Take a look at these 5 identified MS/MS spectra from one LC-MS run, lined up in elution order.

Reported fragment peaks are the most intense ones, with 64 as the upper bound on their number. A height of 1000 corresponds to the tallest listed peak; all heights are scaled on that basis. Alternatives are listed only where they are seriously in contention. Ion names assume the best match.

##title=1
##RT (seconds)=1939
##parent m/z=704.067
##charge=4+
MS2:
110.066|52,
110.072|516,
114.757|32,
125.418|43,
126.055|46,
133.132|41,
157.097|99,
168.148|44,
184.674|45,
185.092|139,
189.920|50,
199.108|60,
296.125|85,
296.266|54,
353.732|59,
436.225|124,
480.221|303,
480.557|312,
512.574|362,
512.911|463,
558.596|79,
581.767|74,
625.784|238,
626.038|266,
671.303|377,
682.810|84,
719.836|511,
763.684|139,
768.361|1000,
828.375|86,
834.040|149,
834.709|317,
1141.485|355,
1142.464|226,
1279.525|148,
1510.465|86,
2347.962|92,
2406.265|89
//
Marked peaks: 110.072 immonium H; 157.097 a2; 185.092 b2; 296.125 b3-H2O; 436.225 y7^2; 480.221 y12^3; 480.557 y12^3 isotope; 512.574 y13^3; 512.911 y13^3 isotope; 625.784 y21^4; 626.038 y21^4 isotope; 671.303 y11^2; 719.836 y12^2; 768.361 y13^2; 828.375 y14-NH3^2; 834.040 y21^3; 1141.485 b10
Call: SPEPDHDSLYHPPPEEDQGEERPR
Assignment confidence: 90%
Chemical formula: C119H173N35O45
Cleavages seen: 7 of 23
Precursor neutral mass: 2812.239 Da

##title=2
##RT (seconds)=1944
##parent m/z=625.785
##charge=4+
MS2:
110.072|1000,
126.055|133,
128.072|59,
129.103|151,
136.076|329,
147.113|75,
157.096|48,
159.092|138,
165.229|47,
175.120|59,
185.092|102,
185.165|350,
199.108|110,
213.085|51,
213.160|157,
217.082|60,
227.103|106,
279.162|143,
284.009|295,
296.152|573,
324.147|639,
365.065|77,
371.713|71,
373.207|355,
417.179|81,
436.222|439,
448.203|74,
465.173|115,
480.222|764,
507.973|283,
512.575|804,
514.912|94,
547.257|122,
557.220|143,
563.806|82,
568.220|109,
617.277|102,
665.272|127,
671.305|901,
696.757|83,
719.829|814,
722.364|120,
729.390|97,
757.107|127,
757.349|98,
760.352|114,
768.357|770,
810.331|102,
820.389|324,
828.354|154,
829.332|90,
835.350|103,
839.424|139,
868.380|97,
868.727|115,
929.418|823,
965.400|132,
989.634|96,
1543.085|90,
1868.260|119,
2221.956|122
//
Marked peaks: 110.072 immonium H; 136.076 immonium Y; 175.120 y1; 185.092 a2; 199.108 internal PE-CO; 213.085 b2; 227.103 internal PE; 279.162 y4^2; 324.147 b6-H2O^2; 436.222 y7^2; 465.173 b4; 480.222 y12^3; 512.575 y13^3; 568.220 internal PPEED; 665.272 internal PPPEED; 671.305 y11^2; 719.829 y12^2; 768.357 y13^2; 828.354 b7; 965.400 b8
Call: PDHDSLYHPPPEEDQGEERPR
Assignment confidence: 90%
Chemical formula: C106H154N32O39
Cleavages seen: 9 of 20
Precursor neutral mass: 2499.111 Da

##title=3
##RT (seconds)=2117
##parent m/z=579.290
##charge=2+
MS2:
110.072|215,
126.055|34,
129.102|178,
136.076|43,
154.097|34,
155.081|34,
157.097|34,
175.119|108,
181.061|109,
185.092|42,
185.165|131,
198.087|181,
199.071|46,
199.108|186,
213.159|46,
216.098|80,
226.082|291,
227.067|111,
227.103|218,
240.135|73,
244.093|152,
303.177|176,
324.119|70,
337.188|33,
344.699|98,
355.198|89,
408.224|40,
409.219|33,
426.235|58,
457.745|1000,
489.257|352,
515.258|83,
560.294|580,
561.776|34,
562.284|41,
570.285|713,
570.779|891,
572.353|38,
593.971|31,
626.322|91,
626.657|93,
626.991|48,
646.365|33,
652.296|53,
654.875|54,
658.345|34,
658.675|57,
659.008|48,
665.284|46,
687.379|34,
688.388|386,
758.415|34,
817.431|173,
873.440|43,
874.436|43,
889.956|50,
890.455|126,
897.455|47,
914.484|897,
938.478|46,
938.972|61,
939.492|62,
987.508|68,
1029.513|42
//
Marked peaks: 175.119 y1; 199.108 internal PE-CO; 216.098 a2; 226.082 b2-H2O; 227.067 b2-NH3; 227.103 internal PE; 244.093 b2; 303.177 y3; 324.119 b3-NH3; 337.188 internal PEK-H2O; 344.699 y6^2; 355.198 internal PEK; 409.219 y7^2; 426.235 internal PEKA; 457.745 y8^2; 489.257 y4; 515.258 y9^2; 560.294 y5; 570.285 precursor-H2O^2; 570.779 precursor-NH3^2; 652.296 b6-NH3; 688.388 y6; 817.431 y7; 897.455 y8-NH3; 914.484 y8; 1029.513 y9
Call: QDPEKAWGAR
Assignment confidence: 99%
Chemical formula: C50H76N16O16
Cleavages seen: 8 of 9
Precursor neutral mass: 1156.565 Da

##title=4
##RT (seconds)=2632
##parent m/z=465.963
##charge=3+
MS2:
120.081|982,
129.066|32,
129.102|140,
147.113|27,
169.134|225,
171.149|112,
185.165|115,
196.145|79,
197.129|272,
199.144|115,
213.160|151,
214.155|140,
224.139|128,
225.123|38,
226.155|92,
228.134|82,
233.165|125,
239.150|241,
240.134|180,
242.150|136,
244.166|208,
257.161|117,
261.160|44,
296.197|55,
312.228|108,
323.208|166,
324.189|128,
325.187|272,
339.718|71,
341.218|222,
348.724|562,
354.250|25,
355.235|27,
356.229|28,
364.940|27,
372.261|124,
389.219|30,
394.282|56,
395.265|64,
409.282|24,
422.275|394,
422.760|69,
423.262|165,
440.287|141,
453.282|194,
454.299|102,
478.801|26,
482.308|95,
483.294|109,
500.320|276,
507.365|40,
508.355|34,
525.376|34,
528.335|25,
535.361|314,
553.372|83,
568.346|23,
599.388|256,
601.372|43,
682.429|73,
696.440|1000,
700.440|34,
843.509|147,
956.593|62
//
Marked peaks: 120.081 immonium F; 129.102 y1-H2O; 147.113 y1; 169.134 internal PV-CO; 171.149 internal VV-CO; 185.165 internal LV-CO; 197.129 internal PV; 199.144 internal VV; 213.160 internal LV; 214.155 a2; 224.139 b2-H2O; 225.123 b2-NH3; 226.155 y2-H2O; 228.134 internal VQ; 233.165 internal LF-CO; 242.150 b2; 244.166 y2; 257.161 internal QK; 261.160 internal LF; 312.228 internal LVV; 323.208 b3-H2O; 324.189 b3-NH3; 325.187 internal PVQ; 341.218 b3; 348.724 y6^2; 354.250 y3-H2O; 355.235 y3-NH3; 356.229 internal VQK; 372.261 y3; 422.275 b4-H2O; 423.262 b4-NH3; 440.287 b4; 453.282 internal PVQK; 478.801 y8^2; 482.308 y4-H2O; 483.294 y4-NH3; 500.320 y4; 525.376 a5; 528.335 y9^2; 535.361 b5-H2O; 553.372 b5; 568.346 b10-NH3^2; 599.388 y5; 682.429 b6-H2O; 696.440 y6; 700.440 b6; 843.509 y7; 956.593 y8
Call: QLVVLFPVQKPK
Assignment confidence: 99%
Chemical formula: C68H114N16O15
Cleavages seen: 10 of 11
Precursor neutral mass: 1394.867 Da

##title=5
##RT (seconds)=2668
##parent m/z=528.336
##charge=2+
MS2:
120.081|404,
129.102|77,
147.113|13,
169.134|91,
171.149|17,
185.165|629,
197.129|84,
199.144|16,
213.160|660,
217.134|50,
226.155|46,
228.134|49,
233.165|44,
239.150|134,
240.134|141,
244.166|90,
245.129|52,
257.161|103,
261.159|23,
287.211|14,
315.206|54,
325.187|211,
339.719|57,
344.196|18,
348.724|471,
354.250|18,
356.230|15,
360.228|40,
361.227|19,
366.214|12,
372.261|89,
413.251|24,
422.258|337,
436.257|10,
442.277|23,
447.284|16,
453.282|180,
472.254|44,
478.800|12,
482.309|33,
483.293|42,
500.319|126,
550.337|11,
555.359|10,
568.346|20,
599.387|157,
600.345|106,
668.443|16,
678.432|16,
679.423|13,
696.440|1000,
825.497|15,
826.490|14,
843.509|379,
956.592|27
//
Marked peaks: 120.081 immonium F; 129.102 y1-H2O; 147.113 y1; 169.134 internal PV-CO; 185.165 a2; 197.129 internal PV; 213.160 b2; 217.134 internal FP-CO; 226.155 y2-H2O; 228.134 internal VQ; 233.165 internal LF-CO; 244.166 y2; 245.129 internal FP; 257.161 internal QK; 261.159 internal LF; 325.187 internal PVQ; 344.196 internal FPV; 348.724 y6^2; 354.250 y3-H2O; 356.230 internal VQK; 360.228 b3; 372.261 y3; 422.258 y7^2; 453.282 internal PVQK; 472.254 internal FPVQ; 478.800 y8^2; 482.309 y4-H2O; 483.293 y4-NH3; 500.319 y4; 550.337 internal PVQKP; 599.387 y5; 696.440 y6; 843.509 y7; 956.592 y8
Call: VLFPVQKPK
Assignment confidence: 99%
Chemical formula: C52H86N12O11
Cleavages seen: 8 of 8
Precursor neutral mass: 1054.657 Da

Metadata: Taxonomy: Homo sapiens. Fragmentation by HCD.